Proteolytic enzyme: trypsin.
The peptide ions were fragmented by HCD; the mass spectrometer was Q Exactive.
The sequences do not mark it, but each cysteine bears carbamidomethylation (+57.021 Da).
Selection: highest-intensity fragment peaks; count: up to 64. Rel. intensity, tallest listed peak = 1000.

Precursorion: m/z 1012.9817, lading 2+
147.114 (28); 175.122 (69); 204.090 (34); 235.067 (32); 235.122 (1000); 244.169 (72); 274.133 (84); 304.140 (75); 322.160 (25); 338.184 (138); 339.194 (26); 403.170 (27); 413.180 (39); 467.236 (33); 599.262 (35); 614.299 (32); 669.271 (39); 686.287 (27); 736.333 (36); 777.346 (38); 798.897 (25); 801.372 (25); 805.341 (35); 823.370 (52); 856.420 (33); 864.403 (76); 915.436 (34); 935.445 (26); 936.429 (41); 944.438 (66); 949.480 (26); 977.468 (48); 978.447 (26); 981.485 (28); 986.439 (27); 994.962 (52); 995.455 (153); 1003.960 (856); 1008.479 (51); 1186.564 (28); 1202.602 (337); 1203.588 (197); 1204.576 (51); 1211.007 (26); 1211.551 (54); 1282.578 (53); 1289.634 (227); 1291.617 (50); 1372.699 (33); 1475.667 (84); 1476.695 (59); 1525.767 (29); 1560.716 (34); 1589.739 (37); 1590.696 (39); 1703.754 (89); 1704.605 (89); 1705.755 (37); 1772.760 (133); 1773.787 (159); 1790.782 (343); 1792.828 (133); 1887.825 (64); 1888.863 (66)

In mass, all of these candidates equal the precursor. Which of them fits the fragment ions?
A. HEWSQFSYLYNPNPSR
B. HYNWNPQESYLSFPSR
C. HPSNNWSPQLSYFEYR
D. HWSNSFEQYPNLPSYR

C, i.e. HPSNNWSPQLSYFEYR. Ion types: b and y; matched: 2 for A, 2 for B, 14 for C and 3 for D.

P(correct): 99%
Labelled peaks: 175.122 (y1); 235.122 (b2); 304.140 (b3-H2O); 338.184 (y2); 413.180 (int(PSNN)); 599.262 (int(PSNNW)); 614.299 (y4); 686.287 (int(PSNNWS)); 777.346 (y5); 805.341 (b7-H2O); 864.403 (y6); 935.445 (y15-H2O++); 944.438 (y15++); 977.468 (y7); 1003.960 (prec-H2O++); 1202.602 (y9); 1289.634 (y10); 1475.667 (y11); 1589.739 (y12); 1703.754 (y13); 1773.787 (y14-NH3); 1790.782 (y14)